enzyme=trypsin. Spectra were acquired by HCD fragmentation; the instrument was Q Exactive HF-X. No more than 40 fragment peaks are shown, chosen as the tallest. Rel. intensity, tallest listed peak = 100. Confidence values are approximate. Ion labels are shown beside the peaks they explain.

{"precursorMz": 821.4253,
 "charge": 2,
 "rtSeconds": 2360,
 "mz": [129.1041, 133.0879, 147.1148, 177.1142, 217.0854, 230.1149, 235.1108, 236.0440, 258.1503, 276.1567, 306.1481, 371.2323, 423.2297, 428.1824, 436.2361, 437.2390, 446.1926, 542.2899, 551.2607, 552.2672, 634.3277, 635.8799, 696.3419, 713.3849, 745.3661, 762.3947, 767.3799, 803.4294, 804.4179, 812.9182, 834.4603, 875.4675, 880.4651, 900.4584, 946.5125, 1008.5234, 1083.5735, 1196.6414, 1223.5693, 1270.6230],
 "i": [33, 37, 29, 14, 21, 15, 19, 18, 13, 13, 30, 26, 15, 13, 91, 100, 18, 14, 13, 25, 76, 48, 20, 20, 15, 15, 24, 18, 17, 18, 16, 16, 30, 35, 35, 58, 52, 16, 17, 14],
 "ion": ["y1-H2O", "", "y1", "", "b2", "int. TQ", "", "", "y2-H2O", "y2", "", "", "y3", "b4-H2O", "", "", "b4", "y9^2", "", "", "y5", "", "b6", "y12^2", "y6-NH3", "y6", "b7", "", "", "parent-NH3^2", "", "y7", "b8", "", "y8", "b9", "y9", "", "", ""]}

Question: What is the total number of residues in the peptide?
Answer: Its length is 14 residues.

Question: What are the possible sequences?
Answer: {"SETQLHALQPNFEK": "very strong, 99%"}

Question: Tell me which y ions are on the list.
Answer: y1, y2, y3, y5, y6, y7, y8, y9 and y12.

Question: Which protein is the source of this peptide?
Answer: PhzF family phenazine biosynthesis protein (MX635_08925, A0AAW8R9S0, Carnobacterium divergens), residues 162 to 175 (not unique: other genes encoding it, 1).

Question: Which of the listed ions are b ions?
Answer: b2, b4, b6, b7, b8 and b9.

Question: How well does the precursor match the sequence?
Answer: We calculate m/z 821.4152, so the error is +12.3 ppm.